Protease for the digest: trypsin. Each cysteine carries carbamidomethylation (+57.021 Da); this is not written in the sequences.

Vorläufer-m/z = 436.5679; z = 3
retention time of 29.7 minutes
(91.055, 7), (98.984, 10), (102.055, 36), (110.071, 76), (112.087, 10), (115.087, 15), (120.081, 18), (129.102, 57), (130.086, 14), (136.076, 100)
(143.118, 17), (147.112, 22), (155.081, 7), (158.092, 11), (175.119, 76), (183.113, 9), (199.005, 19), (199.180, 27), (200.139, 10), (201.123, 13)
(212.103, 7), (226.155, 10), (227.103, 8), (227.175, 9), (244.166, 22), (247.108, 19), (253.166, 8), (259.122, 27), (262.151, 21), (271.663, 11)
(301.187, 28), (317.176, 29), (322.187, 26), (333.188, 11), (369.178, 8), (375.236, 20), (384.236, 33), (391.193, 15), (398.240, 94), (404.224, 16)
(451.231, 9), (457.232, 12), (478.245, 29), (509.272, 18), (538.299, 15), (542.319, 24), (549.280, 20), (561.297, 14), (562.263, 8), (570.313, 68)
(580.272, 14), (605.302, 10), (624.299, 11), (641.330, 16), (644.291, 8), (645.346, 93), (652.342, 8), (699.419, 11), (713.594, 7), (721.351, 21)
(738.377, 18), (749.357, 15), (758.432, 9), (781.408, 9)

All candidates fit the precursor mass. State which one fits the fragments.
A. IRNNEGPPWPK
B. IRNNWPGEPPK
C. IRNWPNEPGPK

IRNWPNEPGPK, option C.

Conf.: 99%
Peaks accounted for:
  398.240 y4
  570.313 b4
  129.102 y1-H2O
  102.055 E immonium
  384.236 b3
  301.187 y3
  542.319 a4
  147.112 y1
  244.166 y2
  721.351 y7-NH3
  738.377 y7
  509.272 y5-H2O
  641.330 y6
  130.086 y1-NH3
  457.232 int(RNW)
  624.299 y6-NH3
  226.155 y2-H2O
  112.087 R-NH3 immonium
  781.408 b6
  253.166 b2-NH3